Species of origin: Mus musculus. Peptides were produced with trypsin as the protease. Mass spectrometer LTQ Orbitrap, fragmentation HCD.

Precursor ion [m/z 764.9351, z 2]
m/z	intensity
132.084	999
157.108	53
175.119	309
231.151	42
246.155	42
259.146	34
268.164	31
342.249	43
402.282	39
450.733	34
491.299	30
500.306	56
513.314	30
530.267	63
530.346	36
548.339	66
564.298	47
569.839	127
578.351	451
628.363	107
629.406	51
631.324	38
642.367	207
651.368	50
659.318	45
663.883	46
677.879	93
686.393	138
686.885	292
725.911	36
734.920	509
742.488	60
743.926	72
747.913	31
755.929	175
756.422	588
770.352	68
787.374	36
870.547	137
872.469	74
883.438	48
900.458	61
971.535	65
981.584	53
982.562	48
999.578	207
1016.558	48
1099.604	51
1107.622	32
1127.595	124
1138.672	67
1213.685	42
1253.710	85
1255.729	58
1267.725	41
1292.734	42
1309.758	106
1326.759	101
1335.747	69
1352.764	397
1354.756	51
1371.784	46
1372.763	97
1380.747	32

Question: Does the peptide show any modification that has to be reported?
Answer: Yes, as follows: dimethylation on the N-terminus and dimethylation on K10.

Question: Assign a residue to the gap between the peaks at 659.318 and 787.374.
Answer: Gap of 128.056 observed, consistent with residue mass 128.059 for glutamine (Q).

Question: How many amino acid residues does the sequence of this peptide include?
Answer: The peptide has 12 residues.

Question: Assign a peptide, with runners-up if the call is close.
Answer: [Dimethyl]-MVDREQLVQK[Dimethyl]AR
Posterior probability: 0.90
Runners-up: none

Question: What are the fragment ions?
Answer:
175.119: y1
246.155: y2
402.282: y3
530.346: y4
629.406: y5
742.488: y6
870.547: y7
999.578: y8
500.306: y8++
578.351: y9++
259.146: b2
530.267: b4
659.318: b5
787.374: b6
900.458: b7
450.733: b7++
1127.595: b9
564.298: b9++
642.367: b10++
1354.756: b11
677.879: b11++
157.108: y1-H2O
513.314: y4-NH3
981.584: y8-H2O
982.562: y8-NH3
491.299: y8-H2O++
1138.672: y9-NH3
569.839: y9-NH3++
1253.710: y10-NH3
1352.764: y11-NH3
770.352: b6-NH3
883.438: b7-NH3
132.084: a1
231.151: a2
631.324: a5
872.469: a7
1326.759: a11
755.929: p-H2O++
756.422: p-NH3++